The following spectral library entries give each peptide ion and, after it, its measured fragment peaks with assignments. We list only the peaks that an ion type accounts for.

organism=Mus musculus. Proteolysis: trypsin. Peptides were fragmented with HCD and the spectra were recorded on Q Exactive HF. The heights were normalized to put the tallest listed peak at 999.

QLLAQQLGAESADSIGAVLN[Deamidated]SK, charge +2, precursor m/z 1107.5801
129.07 / 72 "GA internal"
129.10 / 502 "y1-H2O"
130.09 / 152 "y1-NH3"
147.11 / 314 "y1"
185.13 / 130 "LA internal"
200.10 / 271 "AQ internal"
214.15 / 401 "a2"
227.18 / 87 "LL internal"
228.13 / 98 "GAV internal"
234.14 / 999 "y2"
242.15 / 707 "b2"
257.12 / 138 "QQ internal"
313.19 / 121 "LAQ internal"
316.15 / 63 "DSI internal"
328.16 / 245 "AQQ internal"
331.16 / 70 "y3-H2O"
337.22 / 73 "b3-H2O"
338.21 / 509 "b3-NH3"
349.17 / 671 "y3"
355.23 / 495 "b3"
370.21 / 90 "QQL internal"
409.24 / 408 "b4-NH3"
426.27 / 125 "b4"
462.25 / 414 "y4"
536.32 / 107 "b5-H2O"
537.30 / 111 "b5-NH3"
554.33 / 127 "b5"
561.32 / 260 "y5"
664.36 / 106 "b6-H2O"
665.35 / 246 "b6-NH3"
689.38 / 506 "y7"
778.44 / 106 "b7-NH3"
795.46 / 73 "b7"
889.49 / 316 "y9"
1162.58 / 144 "y12"
1291.62 / 140 "y13"
1362.67 / 124 "y14"
1419.69 / 466 "y15"
1532.77 / 123 "y16"
1859.94 / 70 "y19"
1963.00 / 83 "b20-H2O"
Probability: 0.99

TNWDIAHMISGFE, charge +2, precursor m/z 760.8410
120.08 / 999 "F immonium"
130.05 / 46 "y1-H2O"
148.06 / 286 "y1"
159.09 / 304 "W immonium"
173.13 / 49 "IS-CO internal"
177.10 / 147 "GF-CO internal"
183.11 / 25 "IS-H2O internal"
199.07 / 45 "b2-NH3"
201.12 / 87 "IS internal"
205.10 / 89 "GF internal"
216.10 / 218 "b2"
258.15 / 31 "ISG internal"
269.10 / 24 "HM internal"
277.11 / 26 "y2-H2O"
292.13 / 50 "SGF internal"
295.13 / 155 "y2"
340.14 / 43 "AHM internal"
385.15 / 25 "b3-NH3"
437.21 / 23 "DIAH internal"
453.23 / 29 "IAHM internal"
810.39 / 25 "a7"
820.38 / 32 "y7"
838.38 / 92 "b7"
969.42 / 119 "b8"
1082.50 / 34 "b9"
1119.52 / 28 "y10"
1169.53 / 36 "b10"
Probability: 0.99

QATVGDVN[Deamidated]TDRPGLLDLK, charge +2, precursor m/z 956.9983
129.10 / 741 "y1-H2O"
130.09 / 305 "y1-NH3"
147.11 / 656 "y1"
155.08 / 324 "PG internal"
172.11 / 283 "a2"
173.13 / 130 "TV-CO internal"
182.09 / 234 "b2-H2O"
200.10 / 674 "b2"
201.12 / 131 "TV internal"
229.12 / 138 "LD internal"
260.20 / 999 "y2"
272.12 / 135 "VGD internal"
283.14 / 625 "b3-H2O"
284.12 / 271 "b3-NH3"
301.15 / 524 "b3"
342.20 / 280 "LLD internal"
382.21 / 276 "b4-H2O"
383.19 / 274 "b4-NH3"
488.30 / 97 "y4"
671.37 / 120 "y12²⁺"
755.46 / 221 "y7"
818.39 / 88 "b16-H2O²⁺"
857.47 / 317 "y16²⁺"
911.57 / 491 "y8"
947.99 / 366 "prec-H2O²⁺"
948.49 / 656 "prec-NH3²⁺"
1127.64 / 226 "y10"
1242.66 / 397 "y11"
1341.74 / 509 "y12"
1456.73 / 121 "y13"
1513.77 / 959 "y14"
1612.84 / 348 "y15"
1636.78 / 265 "b16-NH3"
1653.79 / 133 "b16"
1713.88 / 290 "y16"
Probability: 0.99

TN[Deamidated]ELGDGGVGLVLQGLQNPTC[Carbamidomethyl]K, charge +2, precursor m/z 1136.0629
129.10 / 247 "y1-H2O"
130.09 / 75 "y1-NH3"
147.11 / 171 "y1"
171.11 / 88 "LG internal"
199.07 / 62 "b2-H2O"
212.10 / 74 "NP internal"
217.08 / 213 "b2"
242.15 / 66 "LQ internal"
245.08 / 105 "N[Deamidated]E internal"
286.14 / 62 "LGD internal"
307.14 / 325 "y2"
328.11 / 79 "b3-H2O"
346.12 / 290 "b3"
408.19 / 85 "y3"
431.21 / 192 "a4"
441.20 / 98 "b4-H2O"
459.20 / 61 "b4"
487.23 / 89 "y4-H2O"
505.24 / 999 "y4"
619.28 / 510 "y5"
631.26 / 266 "b6"
670.26 / 89 "b7-H2O"
727.29 / 97 "b8-H2O"
730.31 / 82 "y6-NH3"
747.34 / 272 "y6"
816.37 / 98 "a9"
826.36 / 115 "b9-H2O"
844.37 / 75 "b9"
860.44 / 66 "y7"
883.38 / 98 "b10-H2O"
917.45 / 808 "y8"
986.47 / 68 "a11"
1014.48 / 87 "b11"
1028.48 / 99 "y9-NH3"
1045.49 / 234 "y9"
1095.52 / 101 "b12-H2O"
1113.53 / 84 "b12"
1158.59 / 747 "y10"
1257.65 / 424 "y11"
1370.73 / 102 "y12"
1427.76 / 729 "y13"
1583.83 / 75 "y15"
1640.85 / 253 "y16"
1755.88 / 60 "y17"
1812.91 / 193 "y18"
Probability: 0.98